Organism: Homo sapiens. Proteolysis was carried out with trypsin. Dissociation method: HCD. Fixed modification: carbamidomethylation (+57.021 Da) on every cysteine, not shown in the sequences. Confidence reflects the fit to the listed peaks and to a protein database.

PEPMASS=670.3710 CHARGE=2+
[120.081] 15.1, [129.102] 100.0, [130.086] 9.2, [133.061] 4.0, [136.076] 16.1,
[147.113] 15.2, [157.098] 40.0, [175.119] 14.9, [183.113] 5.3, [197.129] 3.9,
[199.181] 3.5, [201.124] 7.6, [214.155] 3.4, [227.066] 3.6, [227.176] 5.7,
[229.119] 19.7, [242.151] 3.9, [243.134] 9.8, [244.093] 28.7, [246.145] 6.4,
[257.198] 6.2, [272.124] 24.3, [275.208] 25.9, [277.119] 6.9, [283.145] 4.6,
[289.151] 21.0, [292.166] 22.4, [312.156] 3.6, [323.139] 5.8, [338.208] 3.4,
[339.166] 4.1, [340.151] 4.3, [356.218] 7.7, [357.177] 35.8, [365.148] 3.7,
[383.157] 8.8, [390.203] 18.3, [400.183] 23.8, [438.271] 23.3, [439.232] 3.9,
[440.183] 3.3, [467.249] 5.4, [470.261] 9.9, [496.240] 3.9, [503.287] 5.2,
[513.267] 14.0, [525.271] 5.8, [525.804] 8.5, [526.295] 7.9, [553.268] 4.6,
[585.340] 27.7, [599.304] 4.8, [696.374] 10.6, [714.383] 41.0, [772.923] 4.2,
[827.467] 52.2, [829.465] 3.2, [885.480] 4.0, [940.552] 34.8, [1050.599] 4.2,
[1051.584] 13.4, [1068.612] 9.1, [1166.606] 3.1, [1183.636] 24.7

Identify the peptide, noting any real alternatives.
  [Carbamyl]-LDQLIEFYKK - 0.99

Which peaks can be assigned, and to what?
immonium F = 120.081 | a1 = 129.102 | y1-NH3 = 130.086 | immonium Y = 136.076 | y1 = 147.113 | b1 = 157.098 | internal LI-CO = 199.181 | internal QL-CO = 214.155 | internal LI = 227.176 | internal QL = 242.151 | internal IE = 243.134 | internal DQ = 244.093 | y2-H2O = 257.198 | b2 = 272.124 | y2 = 275.208 | internal EF = 277.119 | internal YK = 292.166 | internal LIE-H2O = 338.208 | internal LIE = 356.218 | internal DQL = 357.177 | b3-NH3 = 383.157 | internal IEF = 390.203 | b3 = 400.183 | y3 = 438.271 | internal FYK = 439.232 | internal EFY = 440.183 | internal DQLI = 470.261 | b4-NH3 = 496.240 | internal LIEF = 503.287 | b4 = 513.267 | y8-H2O 2+ = 525.804 | y8-NH3 2+ = 526.295 | internal IEFY = 553.268 | y4 = 585.340 | y5-H2O = 696.374 | y5 = 714.383 | y6 = 827.467 | y7 = 940.552 | y8-H2O = 1050.599 | y8-NH3 = 1051.584 | y8 = 1068.612 | y9-NH3 = 1166.606 | y9 = 1183.636

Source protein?
Phosphatidylinositol 3,4,5-trisphosphate 5-phosphatase 1 (INPP5D, Q92835), residues 79 to 88.

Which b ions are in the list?
b1, b2, b3 and b4.